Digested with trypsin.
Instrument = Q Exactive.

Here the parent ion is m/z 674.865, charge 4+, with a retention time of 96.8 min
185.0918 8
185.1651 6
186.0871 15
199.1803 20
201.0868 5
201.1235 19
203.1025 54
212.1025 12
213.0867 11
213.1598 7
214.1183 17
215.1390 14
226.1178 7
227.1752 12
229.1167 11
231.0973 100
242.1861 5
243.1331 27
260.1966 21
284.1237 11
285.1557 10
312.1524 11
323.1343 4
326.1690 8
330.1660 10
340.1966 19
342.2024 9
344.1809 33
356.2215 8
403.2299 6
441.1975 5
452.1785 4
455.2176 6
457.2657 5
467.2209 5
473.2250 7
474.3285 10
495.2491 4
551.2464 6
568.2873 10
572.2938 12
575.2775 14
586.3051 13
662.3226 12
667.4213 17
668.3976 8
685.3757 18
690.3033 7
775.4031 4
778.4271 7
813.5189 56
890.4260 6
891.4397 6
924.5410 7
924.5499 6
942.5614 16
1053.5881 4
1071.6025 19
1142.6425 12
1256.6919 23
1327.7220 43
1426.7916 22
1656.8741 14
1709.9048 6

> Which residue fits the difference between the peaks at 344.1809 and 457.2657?
A residue mass of 113.0841, that of leucine or isoleucine (L/I), matches the observed gap of 113.0848.

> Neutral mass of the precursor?
2695.431 Da. Working: subtract the proton mass 1.00728 from the m/z, then multiply by 4.

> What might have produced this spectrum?
  TEIIEVVNAATEVANAEEPNKTILK, 99%

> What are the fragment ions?
186.0871 (int. NA), 199.1803 (int. II-CO), 201.0868 (int. AE), 201.1235 (int. EV-CO), 203.1025 (a2), 212.1025 (int. PN), 213.0867 (b2-H2O), 214.1183 (int. VN), 215.1390 (int. TI), 227.1752 (int. II), 229.1167 (int. EV), 231.0973 (b2), 242.1861 (y2-H2O), 243.1331 (int. EI), 260.1966 (y2), 285.1557 (int. VNA), 312.1524 (int. TEV-H2O), 326.1690 (b3-H2O), 330.1660 (int. TEV), 340.1966 (int. PNK), 342.2024 (int. IEV), 344.1809 (b3), 457.2657 (b4), 474.3285 (y4), 586.3051 (b5), 685.3757 (b6), 778.4271 (y14++), 813.5189 (y7), 924.5499 (y8-H2O), 942.5614 (y8), 1053.5881 (y9-H2O), 1071.6025 (y9), 1142.6425 (y10), 1256.6919 (y11), 1327.7220 (y12), 1426.7916 (y13), 1656.8741 (y15), 1709.9048 (y16-H2O)
Probable second peptide in the scan: LVVLYDSNDISLDGDLDR [z=3] - 213.1598 (b2), 403.2299 (y3), 575.2775 (y5), 690.3033 (y6), 890.4260 (y8)